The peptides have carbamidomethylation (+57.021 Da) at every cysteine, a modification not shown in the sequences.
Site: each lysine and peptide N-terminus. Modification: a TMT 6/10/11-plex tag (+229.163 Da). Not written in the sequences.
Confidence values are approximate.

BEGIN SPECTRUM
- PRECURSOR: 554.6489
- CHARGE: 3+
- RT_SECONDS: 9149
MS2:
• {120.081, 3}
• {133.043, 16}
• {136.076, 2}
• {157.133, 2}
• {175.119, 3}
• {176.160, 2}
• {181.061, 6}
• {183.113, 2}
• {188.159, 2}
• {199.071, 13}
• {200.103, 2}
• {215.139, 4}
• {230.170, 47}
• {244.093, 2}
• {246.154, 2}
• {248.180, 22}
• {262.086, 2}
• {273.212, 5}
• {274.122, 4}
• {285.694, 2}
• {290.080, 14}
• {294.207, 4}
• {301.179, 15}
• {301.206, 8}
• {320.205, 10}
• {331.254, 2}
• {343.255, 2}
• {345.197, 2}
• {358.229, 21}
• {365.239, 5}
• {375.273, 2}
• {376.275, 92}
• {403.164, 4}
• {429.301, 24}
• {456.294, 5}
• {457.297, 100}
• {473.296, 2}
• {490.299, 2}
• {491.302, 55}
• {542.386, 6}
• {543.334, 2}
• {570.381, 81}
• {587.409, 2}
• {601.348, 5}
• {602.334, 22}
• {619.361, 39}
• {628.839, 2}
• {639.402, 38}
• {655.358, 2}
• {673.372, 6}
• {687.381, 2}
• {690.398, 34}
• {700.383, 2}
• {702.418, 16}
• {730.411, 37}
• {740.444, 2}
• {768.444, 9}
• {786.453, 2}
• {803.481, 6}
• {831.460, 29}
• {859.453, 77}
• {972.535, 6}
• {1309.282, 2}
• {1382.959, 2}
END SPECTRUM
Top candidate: AGVLCELAQDK
Posterior probability: 0.99
Runners-up: none close
Modified residues: only the fixed ones
Precursor mass error: +1.5 ppm
Matched intensity: 83%
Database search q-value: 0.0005
Cleavage: one end was not made by the enzyme
Matched peaks:
  376.275 y1
  491.302 y2
  246.154 y2++
  619.361 y3
  690.398 y4
  803.481 y5
  301.206 b1
  358.229 b2
  457.297 b3
  570.381 b4
  730.411 b5
  859.453 b6
  972.535 b7
  473.296 y2-H2O
  601.348 y3-H2O
  602.334 y3-NH3
  301.179 y3-H2O++
  673.372 y4-NH3
  786.453 y5-NH3
  273.212 a1
  429.301 a3
  542.386 a4
  702.418 a5
  831.460 a6
  200.103 int AQ
  244.093 int QD
  262.086 int CE-CO
  274.122 int LC
  290.080 int CE
  403.164 int LCE
  133.043 imm(C(cam))
  230.170 intact tag

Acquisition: The sample originates from Homo sapiens. The sample: material: lung tissue; clinical group: never-smoker lung adenocarcinoma without EGFR or ALK alteration; extract: tryptic peptides, high-pH reversed-phase fraction, global proteome; fraction: 21. Cleavage enzyme: trypsin. These are HCD spectra acquired on Q Exactive.